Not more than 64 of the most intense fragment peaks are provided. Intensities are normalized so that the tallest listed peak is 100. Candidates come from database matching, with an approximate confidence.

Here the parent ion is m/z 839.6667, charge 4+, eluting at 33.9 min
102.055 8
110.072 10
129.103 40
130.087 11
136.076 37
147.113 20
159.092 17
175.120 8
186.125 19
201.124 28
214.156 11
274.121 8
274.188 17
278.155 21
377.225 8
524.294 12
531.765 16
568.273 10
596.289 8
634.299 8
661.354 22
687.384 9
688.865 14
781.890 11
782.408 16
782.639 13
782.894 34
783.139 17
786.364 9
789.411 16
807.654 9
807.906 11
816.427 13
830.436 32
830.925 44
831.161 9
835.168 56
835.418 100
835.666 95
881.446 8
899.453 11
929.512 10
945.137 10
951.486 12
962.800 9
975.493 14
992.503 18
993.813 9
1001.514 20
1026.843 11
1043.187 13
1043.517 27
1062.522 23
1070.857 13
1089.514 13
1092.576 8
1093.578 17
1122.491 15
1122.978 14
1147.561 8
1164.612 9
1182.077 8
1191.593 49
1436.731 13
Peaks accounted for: 147.113 is y1 +K, 278.155 is y2 +M, 377.225 is y3 +V, 524.294 is y4 +F, 661.354 is y5 +H, 789.411 is y6 +Q, 975.493 is y7 +W, 1062.522 is y8 +S, 531.765 is y8++, 596.289 is y9++ +E, 1043.187 is y28+++, 782.639 is y28++++, 786.364 is b8, 899.453 is b9 +I, 1001.514 is b20++, 1147.561 is b22++ +YE, 993.813 is b27+++, 1026.843 is b28+++ +V, 129.103 is y1-H2O, 130.087 is y1-NH3, 568.273 is b6-H2O, 881.446 is b9-H2O, 992.503 is b20-H2O++, 1182.077 is b23-H2O++, 102.055 is a1, 201.124 is a2, 835.168 is precursor-H2O++++, 835.418 is precursor-NH3++++, 186.125 is internal GK, 274.121 is internal SW, 110.072 is Imm-H, 136.076 is Imm-Y, 159.092 is Imm-W, 782.894 is y28++++ iso1, 783.139 is y28++++ iso2, 835.666 is precursor-NH3++++ iso1, 1043.517 is y28+++ iso1
Peptide: EVGGKDEAIVVISRDTSSGTYESWQHFVMK, 90%
Molecular formula: C147H227N39O49S
Monoisotopic mass: 3354.6191 Da
Error: +5.5 ppm
Intensity explained: 66%
Backbone bonds with an ion: 13 of 29
Protein's organism: Nitratidesulfovibrio vulgaris
Residues the ladder does not order: E1-V2, G3-A8, V10-T20
Probable co-eluting peptide: DWGKFDIEAEVVNR/2 at m/z 839.43, with 175.120 is y1, 634.299 is b5, 687.384 is y6, 816.427 is y7, 929.512 is y8

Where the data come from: Organisms in this study: Nitratidesulfovibrio vulgaris str. Hildenborough and Methanococcus maripaludis S2. The digestion used trypsin. Spectra from Orbitrap Exploris 480, fragmentation method HCD.